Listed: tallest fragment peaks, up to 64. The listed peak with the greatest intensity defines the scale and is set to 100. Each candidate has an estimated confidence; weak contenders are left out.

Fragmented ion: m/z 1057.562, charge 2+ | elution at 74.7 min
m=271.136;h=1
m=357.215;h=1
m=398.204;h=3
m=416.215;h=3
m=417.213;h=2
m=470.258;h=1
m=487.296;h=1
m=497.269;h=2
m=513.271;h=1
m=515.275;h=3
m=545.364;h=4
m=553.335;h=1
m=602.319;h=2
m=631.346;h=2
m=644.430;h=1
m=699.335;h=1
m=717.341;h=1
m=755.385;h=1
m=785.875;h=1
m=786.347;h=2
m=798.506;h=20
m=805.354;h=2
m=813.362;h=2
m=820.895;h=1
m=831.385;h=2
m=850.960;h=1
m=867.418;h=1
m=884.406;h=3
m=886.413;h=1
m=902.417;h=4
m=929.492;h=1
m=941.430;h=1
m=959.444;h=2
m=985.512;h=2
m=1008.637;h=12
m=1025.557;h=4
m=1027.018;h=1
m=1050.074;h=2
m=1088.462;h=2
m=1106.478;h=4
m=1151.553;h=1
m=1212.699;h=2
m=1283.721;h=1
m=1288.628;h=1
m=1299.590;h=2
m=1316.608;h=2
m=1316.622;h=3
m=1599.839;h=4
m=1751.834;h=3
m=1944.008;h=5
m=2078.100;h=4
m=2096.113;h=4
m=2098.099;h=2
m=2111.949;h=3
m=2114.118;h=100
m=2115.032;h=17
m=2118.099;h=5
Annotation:
- y(5), 545.364
- y(6) +V, 644.430
- y(8) +PG, 798.506
- y(10) +PL, 1008.637
- y(12) +GM(+15.99), 1212.699
- y(13) +A, 1283.721
- y(16) +SDN, 1599.839
- y(20), 1944.008
- b(5), 416.215
- b(6) +V, 515.275
- b(7) +S, 602.319
- b(8) +D, 717.341
- b(9) +N, 831.385
- b(10) +A, 902.417
- b(11) +G, 959.444
- b(12) +M(+15.99), 1106.478
- b(14) +PL, 1316.622
- b(5)-H2O, 398.204
- b(6)-H2O, 497.269
- b(8)-H2O, 699.335
- b(9)-H2O, 813.362
- b(10)-H2O, 884.406
- b(11)-H2O, 941.430
- b(12)-H2O, 1088.462
- b(14)-NH3, 1299.590
- prec-CH4SO 2+, 1025.557
- prec, 2114.118
- PGVSVL internal, 553.335
Candidate peptides: {"AVSGTVSDNAGM(+15.99)PLPGVSVLVK": "confident"}
Modifications: oxidation on M12
Bonds covered: 12 of 21
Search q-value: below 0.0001
Residues whose order the peaks leave open: A1-V2, S3-T5, P13-L14, P15-G16, S18-K22

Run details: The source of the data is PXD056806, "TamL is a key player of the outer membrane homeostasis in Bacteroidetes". The sample was obtained from Flavobacterium johnsoniae. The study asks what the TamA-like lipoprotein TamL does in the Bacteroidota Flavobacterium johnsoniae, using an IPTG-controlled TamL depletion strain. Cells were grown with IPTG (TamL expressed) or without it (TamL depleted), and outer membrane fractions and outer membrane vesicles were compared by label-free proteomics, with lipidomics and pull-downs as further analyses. The sample: medium: CYE medium. The protease here was trypsin. The mass spectrometer used for acquisition was timsTOF Pro.